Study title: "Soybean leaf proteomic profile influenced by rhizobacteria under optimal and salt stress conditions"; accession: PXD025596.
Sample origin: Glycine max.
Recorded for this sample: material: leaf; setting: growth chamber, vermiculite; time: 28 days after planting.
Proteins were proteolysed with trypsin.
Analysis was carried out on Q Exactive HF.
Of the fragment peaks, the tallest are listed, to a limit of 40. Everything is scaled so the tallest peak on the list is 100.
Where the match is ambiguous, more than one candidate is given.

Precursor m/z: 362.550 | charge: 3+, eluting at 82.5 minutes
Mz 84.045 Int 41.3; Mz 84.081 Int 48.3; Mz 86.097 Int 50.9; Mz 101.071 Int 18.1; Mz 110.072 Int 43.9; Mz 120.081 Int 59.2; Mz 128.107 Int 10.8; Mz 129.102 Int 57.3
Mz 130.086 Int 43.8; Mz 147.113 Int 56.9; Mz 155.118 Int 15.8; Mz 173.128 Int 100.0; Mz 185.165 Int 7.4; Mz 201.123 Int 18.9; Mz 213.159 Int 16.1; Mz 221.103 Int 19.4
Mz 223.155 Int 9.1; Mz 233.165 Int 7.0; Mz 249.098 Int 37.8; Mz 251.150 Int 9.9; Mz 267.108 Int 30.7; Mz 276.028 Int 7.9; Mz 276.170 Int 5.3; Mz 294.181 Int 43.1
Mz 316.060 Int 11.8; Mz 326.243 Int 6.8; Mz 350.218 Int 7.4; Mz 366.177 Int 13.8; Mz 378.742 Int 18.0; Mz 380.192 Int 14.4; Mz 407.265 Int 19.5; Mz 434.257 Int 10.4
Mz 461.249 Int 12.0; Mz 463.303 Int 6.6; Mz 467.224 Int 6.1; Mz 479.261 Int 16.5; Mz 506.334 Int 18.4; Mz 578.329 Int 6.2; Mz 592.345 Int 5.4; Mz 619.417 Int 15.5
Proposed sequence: TVEHIVLFK
Posterior probability: 0.99
Molecular formula: C52H84N12O13
Share of listed intensity explained: 88%
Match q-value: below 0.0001
Protein: Stress-response A/B barrel domain-containing protein (LOC100527770, C6T5C9)
Organism: Glycine max
Neutral mass: 1084.628 Da
Peak assignments: a2+ at 173.128 | immonium F at 120.081 | y1-H2O+ at 129.102 | y1+ at 147.113 | immonium L/I at 86.097 | immonium K-NH3 at 84.081 | immonium H at 110.072 | y1-NH3+ at 130.086 | y2+ at 294.181 | immonium E-H2O at 84.045 | internal EH-H2O at 249.098 | internal EH at 267.108 | y3+ at 407.265 | b2+ at 201.123 | y4+ at 506.334 | y6++ at 378.742 | internal VEHI at 479.261 | internal IV at 213.159 | y5+ at 619.417 | internal EHI at 380.192 | internal VEH at 366.177 | y7-H2O++ at 434.257 | internal HI at 251.150 | internal HI-CO at 223.155 | internal HIV at 350.218 | internal IV-CO at 185.165 | internal IVL at 326.243 | internal HIVL at 463.303 | b4+ at 467.224 | y2-H2O+ at 276.170